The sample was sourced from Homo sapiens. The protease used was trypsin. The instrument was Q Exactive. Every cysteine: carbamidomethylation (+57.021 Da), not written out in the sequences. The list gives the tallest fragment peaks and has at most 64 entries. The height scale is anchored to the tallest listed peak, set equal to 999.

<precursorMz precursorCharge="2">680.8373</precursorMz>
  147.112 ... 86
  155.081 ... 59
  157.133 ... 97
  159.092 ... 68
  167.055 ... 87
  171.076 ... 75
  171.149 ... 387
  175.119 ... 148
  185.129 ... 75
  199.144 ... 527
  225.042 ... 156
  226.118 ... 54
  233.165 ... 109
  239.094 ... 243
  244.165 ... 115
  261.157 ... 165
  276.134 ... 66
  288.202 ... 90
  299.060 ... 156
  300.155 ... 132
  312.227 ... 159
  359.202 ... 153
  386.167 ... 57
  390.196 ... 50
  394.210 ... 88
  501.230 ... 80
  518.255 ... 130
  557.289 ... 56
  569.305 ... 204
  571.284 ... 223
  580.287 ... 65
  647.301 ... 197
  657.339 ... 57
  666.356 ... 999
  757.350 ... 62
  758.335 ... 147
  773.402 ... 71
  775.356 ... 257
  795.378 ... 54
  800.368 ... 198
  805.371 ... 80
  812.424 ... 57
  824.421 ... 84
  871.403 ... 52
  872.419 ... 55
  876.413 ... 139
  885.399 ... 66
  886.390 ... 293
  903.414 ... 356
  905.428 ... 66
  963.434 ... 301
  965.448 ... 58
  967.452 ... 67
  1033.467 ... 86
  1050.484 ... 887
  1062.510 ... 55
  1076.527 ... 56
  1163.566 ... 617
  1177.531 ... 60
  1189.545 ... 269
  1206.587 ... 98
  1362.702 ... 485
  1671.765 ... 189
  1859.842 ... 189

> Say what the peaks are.
- 175.12: y1
- 569.31: y5
- 666.36: y6
- 1206.59: y11
- 155.08: b2
- 394.21: b5
- 580.29: b6
- 871.40: b9-H2O
- 159.09: immonium W

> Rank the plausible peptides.
GPPAAWDPPPAER
Conf.: 99%

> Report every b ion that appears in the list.
b2, b5 and b6.

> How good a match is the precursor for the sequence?
Calc. m/z 680.8359, error +2.1 ppm.

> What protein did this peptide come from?
Ras-interacting protein 1 (RASIP1, Q5U651), residues 880 to 892.

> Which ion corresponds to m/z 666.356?
m/z: 666.356 | Ion: y6 | Description: the last 6 residues (PPPAER), charge 1+